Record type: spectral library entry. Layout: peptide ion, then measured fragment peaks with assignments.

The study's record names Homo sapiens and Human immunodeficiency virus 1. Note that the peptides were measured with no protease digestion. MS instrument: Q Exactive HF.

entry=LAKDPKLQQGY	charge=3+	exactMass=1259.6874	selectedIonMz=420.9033
| Mass | I | annotation |
| ----- | ----- | ----- |
| 101.071 | 10 | imm(Q) |
| 104.070 | 9 |  |
| 110.071 | 7 |  |
| 119.049 | 5 |  |
| 120.081 | 5 |  |
| 122.081 | 6 |  |
| 129.102 | 47 |  |
| 132.102 | 10 |  |
| 136.075 | 100 | imm(Y) |
| 157.133 | 16 | a2 |
| 165.054 | 24 |  |
| 182.081 | 57 | y1 |
| 185.128 | 13 | b2 |
| 193.097 | 14 |  |
| 200.139 | 7 | int. AK |
| 226.118 | 6 |  |
| 226.154 | 9 | int. PK |
| 239.102 | 25 | y2 |
| 242.149 | 6 | int. LQ |
| 244.129 | 6 | int. KD |
| 313.223 | 7 | b3 |
| 315.165 | 7 | int. AKD |
| 317.149 | 24 |  |
| 349.150 | 5 | y3-H2O |
| 360.819 | 5 |  |
| 379.243 | 7 |  |
| 410.239 | 8 | b4-H2O |
| 428.249 | 63 | b4 |
| 542.328 | 5 |  |
| 635.349 | 9 |  |
| 764.428 | 9 |  |
| 770.416 | 5 |  |
| 816.421 | 11 | y7-NH3 |
| 821.448 | 8 |  |
| 833.449 | 8 | y7 |
| 894.537 | 9 | b8 |
| 895.497 | 5 |  |
| 911.565 | 19 |  |
| 1005.568 | 5 | b9-NH3 |
| 1062.593 | 6 | b10-NH3 |
$$$$
Confidence: near certain

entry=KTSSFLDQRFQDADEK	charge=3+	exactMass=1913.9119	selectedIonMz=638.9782
| Mass | I | annotation |
| ----- | ----- | ----- |
| 136.075 | 4 |  |
| 147.112 | 9 | y1 |
| 212.139 | 4 | b2-H2O |
| 230.150 | 4 | b2 |
| 240.134 | 8 |  |
| 258.144 | 39 | y2-H2O |
| 276.155 | 39 | y2 |
| 391.182 | 4 | y3 |
| 462.218 | 18 | y4 |
| 622.227 | 4 |  |
| 632.973 | 6 | parent-H2O(3+) |
| 675.319 | 7 |  |
| 761.381 | 4 | b7-H2O |
| 779.391 | 29 | b7 |
| 861.382 | 18 |  |
| 976.410 | 4 |  |
| 990.424 | 4 |  |
| 1119.506 | 11 | y9-NH3 |
| 1136.531 | 88 | y9 |
| 1224.563 | 6 |  |
| 1251.553 | 6 | y10 |
| 1278.647 | 15 |  |
| 1325.610 | 8 |  |
| 1364.641 | 8 | y11 |
| 1410.626 | 13 |  |
| 1453.702 | 17 | b12 |
| 1511.672 | 13 |  |
| 1511.709 | 8 | y12 |
| 1598.740 | 16 | y13 |
| 1621.745 | 11 | b14-H2O |
| 1639.766 | 66 | b14 |
| 1667.757 | 4 | y14-H2O |
| 1685.773 | 66 | y14 |
| 1750.796 | 5 | b15-H2O |
| 1768.808 | 18 | b15 |
| 1786.819 | 86 | y15 |
| 1796.805 | 9 |  |
| 1879.895 | 4 |  |
| 1897.897 | 37 |  |
| 1914.913 | 100 | parent |
$$$$
Confidence: near certain

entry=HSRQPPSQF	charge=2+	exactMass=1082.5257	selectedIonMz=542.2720
| Mass | I | annotation |
| ----- | ----- | ----- |
| 79.021 | 4 |  |
| 84.045 | 13 | imm(Q-NH3) |
| 84.081 | 99 |  |
| 86.097 | 9 |  |
| 101.071 | 10 | imm(Q) |
| 110.072 | 82 | imm(H) |
| 120.081 | 27 | imm(F) |
| 129.102 | 63 |  |
| 136.076 | 6 |  |
| 166.086 | 13 | y1 |
| 171.113 | 5 |  |
| 183.149 | 4 |  |
| 225.098 | 11 | b2 |
| 226.155 | 6 |  |
| 276.135 | 11 | y2-H2O |
| 277.118 | 11 | y2-NH3 |
| 311.146 | 5 |  |
| 381.199 | 10 | b3 |
| 395.210 | 8 |  |
| 441.720 | 6 |  |
| 478.230 | 6 | y4 |
| 509.258 | 21 | b4 |
| 575.282 | 22 | y5 |
| 587.282 | 6 |  |
| 606.311 | 23 | b5 |
| 675.366 | 7 | a6 |
| 703.361 | 11 | b6 |
| 772.384 | 25 | b7-H2O |
| 790.395 | 20 | b7 |
| 807.421 | 18 |  |
| 859.442 | 8 | y7 |
| 872.448 | 12 |  |
| 890.457 | 17 | a8 |
| 900.443 | 35 | b8-H2O |
| 918.455 | 44 | b8 |
| 936.465 | 10 |  |
| 946.473 | 18 | y8 |
| 1048.496 | 11 |  |
| 1065.522 | 47 |  |
| 1083.532 | 100 | parent |
$$$$
Confidence: near certain